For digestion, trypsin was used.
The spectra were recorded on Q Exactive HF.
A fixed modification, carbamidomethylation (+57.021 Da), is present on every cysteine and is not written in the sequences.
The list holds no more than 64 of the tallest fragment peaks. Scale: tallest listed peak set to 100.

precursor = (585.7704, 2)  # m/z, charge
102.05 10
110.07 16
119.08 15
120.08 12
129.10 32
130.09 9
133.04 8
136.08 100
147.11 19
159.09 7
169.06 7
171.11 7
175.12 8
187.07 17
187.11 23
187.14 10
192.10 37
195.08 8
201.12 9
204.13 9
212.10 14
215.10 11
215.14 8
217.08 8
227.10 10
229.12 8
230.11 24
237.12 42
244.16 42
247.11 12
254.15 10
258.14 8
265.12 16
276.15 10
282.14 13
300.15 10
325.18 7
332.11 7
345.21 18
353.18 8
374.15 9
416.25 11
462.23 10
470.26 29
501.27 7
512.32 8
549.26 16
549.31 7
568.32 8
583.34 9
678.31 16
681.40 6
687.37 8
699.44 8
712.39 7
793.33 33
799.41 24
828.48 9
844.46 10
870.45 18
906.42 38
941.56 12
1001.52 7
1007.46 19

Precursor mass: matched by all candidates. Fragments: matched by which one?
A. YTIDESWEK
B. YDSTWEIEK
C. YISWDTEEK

A; YTIDESWEK. The b and y ions that match come to 9 for A, 3 for B and 3 for C.

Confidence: 99%
Fragment annotation: Imm-E 102.05; y1-H2O 129.10; y1-NH3 130.09; Imm-Y 136.08; y1 147.11; Imm-W 159.09; a2 237.12; b2-H2O 247.11; y2-H2O 258.14; b2 265.12; y2 276.15; int. DES 332.11; y3 462.23; y4 549.26; y5 678.31; y6 793.33; y7 906.42; y8 1007.46